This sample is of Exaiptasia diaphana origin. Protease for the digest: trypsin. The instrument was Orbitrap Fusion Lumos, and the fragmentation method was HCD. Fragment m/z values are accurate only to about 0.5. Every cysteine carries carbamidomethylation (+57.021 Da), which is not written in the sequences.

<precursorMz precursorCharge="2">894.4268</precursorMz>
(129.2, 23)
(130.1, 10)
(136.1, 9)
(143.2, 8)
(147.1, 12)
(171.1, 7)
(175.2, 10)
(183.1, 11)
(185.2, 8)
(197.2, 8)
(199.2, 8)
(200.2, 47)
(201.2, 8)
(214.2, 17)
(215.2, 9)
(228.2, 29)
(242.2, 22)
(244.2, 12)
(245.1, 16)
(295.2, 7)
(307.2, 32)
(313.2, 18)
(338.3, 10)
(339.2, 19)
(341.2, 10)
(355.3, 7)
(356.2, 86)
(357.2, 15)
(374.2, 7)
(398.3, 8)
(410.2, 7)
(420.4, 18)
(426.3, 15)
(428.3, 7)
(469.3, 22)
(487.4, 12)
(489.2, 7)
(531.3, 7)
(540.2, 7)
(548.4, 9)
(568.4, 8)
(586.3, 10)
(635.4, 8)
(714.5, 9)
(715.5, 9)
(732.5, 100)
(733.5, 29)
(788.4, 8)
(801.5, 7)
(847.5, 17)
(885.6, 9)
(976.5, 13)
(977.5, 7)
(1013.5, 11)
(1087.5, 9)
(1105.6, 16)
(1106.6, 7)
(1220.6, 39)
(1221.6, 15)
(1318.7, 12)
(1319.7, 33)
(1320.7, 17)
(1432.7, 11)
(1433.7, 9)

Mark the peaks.
147.1 is y1+ +K, 307.2 is y2+ +C, 420.4 is y3+ +I, 548.4 is y4+ +Q, 635.4 is y5+ +S, 732.5 is y6+ +P, 847.5 is y7+ +D, 976.5 is y8+ +E, 1105.6 is y9+ +E, 1220.6 is y10+ +D, 1319.7 is y11+ +V, 1432.7 is y12+ +I, 228.2 is b2+ +NL, 356.2 is b3+ +Q, 469.3 is b4+ +I, 568.4 is b5+ +V, 129.2 is y1-H2O+, 531.3 is y4-NH3+, 714.5 is y6-H2O+, 715.5 is y6-NH3+, 1087.5 is y9-H2O+, 338.3 is b3-H2O+, 339.2 is b3-NH3+, 200.2 is a2+, 885.6 is precursor-H2O++, 357.2 is b3+ isotope, 733.5 is y6+ isotope, 977.5 is y8+ isotope, 1106.6 is y9+ isotope, 1221.6 is y10+ isotope, 1320.7 is y11+ isotope, 1433.7 is y12+ isotope

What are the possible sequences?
{"NLQIVDEEDPSQICK": "99%"}

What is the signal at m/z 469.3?
The ion observed at m/z 469.3 is b4+. It represents the first 4 residues (NLQI), charge 1+.

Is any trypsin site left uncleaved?
Count: 0.